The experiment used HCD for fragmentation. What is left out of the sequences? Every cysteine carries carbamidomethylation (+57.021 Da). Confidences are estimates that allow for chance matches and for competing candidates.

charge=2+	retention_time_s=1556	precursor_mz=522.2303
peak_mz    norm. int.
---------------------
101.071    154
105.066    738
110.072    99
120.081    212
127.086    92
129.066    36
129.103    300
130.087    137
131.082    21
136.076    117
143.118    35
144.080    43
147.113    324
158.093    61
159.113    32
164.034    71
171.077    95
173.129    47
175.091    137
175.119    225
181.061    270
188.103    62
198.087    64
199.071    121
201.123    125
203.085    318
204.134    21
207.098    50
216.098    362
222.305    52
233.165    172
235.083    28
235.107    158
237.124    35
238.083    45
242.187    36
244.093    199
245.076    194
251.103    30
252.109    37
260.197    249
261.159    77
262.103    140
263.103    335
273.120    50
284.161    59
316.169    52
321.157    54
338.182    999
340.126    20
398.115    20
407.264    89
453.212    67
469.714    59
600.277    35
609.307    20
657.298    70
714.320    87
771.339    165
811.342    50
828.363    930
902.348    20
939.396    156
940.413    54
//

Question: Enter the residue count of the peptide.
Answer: Length: 10 residues.

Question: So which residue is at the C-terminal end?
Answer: Arginine [R].

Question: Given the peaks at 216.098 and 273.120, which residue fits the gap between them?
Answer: Measured gap 57.022 versus residue mass 57.021: a match to glycine (G).

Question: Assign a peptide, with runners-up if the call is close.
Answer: SQGGGGFDYR [almost certain, 99%]

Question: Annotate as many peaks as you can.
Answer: 338.182: y2, 828.363: y8, 216.098: b2, 263.103: internal-FD, 175.119: y1, 120.081: imm F, 771.339: y7, 235.107: internal-FD-CO, 939.396: y9-NH3, 101.071: imm Q, 199.071: b2-NH3, 136.076: imm Y, 714.320: y6, 657.298: y5, 453.212: y3, 198.087: b2-H2O, 188.103: a2, 158.093: y1-NH3, 469.714: y9-H2O 2+, 321.157: y2-NH3, 811.342: y8-NH3, 273.120: b3, 600.277: y4

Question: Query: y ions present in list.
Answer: y1, y2, y3, y4, y5, y6, y7 and y8.

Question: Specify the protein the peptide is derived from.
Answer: 1,4-alpha-glucan-branching enzyme (GBE1, Q04446), residues 425 to 434.

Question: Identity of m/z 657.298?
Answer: The identity of the m/z 657.298 peak is y5: the last 5 residues (GFDYR), charge 1+.